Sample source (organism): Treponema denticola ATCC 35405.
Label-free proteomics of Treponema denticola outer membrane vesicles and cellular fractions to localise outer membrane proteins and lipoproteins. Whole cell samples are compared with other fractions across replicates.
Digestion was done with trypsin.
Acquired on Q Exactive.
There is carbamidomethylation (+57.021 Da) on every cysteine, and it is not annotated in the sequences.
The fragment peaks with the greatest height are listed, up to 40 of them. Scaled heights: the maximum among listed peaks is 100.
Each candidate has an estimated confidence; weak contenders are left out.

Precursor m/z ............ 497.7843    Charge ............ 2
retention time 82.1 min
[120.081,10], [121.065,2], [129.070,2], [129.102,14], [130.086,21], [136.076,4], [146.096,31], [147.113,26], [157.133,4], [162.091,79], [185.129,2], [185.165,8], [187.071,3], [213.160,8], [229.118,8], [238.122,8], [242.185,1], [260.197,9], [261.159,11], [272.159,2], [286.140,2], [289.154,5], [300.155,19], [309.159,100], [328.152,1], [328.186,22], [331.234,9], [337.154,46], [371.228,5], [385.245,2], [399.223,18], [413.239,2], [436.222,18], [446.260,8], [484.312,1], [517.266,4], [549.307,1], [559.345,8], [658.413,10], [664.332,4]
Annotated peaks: 147.113 y1; 260.197 y2; 331.234 y3; 446.260 y4; 559.345 y5; 658.413 y6; 337.154 b2; 436.222 b3; 549.307 b4; 664.332 b5; 129.102 y1-H2O; 130.086 y1-NH3; 242.185 y2-H2O; 146.096 a1; 309.159 a2; 157.133 int(AI-CO); 185.129 int(AI); 185.165 int(VI-CO); 187.071 int(DA); 213.160 int(VI); 229.118 int(ID); 300.155 int(IDA); 328.186 int(VID); 399.223 int(VIDA); 413.239 int(IDAI); 120.081 immonium F; 136.076 immonium Y
Sequence: [+26.0157]-FYVIDAIK
How sure: 0.85
Precursor mass error: +0.5 ppm
Cleavages seen: 6 of 7
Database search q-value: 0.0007
From protein: Pyruvate ferredoxin/flavodoxin oxidoreductase family protein (TDE_0665, Q73PY0)
Residues: 548-555
Organism: Treponema denticola
Order not fixed by the main ion series: F1-Y2